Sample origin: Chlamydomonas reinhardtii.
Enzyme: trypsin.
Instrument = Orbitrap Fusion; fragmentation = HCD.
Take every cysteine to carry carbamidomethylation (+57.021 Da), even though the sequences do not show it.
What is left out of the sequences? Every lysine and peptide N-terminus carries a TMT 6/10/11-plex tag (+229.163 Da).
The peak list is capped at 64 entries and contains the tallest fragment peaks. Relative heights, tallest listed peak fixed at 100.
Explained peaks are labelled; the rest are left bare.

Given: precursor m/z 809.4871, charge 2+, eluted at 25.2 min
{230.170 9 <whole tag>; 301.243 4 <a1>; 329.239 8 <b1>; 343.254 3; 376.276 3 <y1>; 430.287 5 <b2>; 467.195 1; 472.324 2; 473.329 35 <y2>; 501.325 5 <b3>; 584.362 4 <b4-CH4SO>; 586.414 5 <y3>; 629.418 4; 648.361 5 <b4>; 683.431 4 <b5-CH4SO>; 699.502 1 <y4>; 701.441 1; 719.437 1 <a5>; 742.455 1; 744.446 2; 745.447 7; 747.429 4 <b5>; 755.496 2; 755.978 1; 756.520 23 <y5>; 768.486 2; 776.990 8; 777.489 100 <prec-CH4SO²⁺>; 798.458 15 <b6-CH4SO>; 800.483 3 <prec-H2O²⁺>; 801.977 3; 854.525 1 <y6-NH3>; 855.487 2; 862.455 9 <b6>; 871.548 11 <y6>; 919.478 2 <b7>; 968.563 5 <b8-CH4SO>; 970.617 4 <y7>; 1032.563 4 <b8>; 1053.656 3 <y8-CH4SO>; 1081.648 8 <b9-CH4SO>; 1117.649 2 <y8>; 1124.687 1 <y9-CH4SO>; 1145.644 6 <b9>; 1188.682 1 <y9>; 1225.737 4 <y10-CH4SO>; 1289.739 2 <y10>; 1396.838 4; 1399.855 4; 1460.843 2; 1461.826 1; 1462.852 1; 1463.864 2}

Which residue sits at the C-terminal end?
Residue: lysine (K).

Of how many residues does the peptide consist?
Its length is 11 residues.

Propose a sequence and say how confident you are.
VTAM(ox)VN(deam)GLLPK (confidence 99%)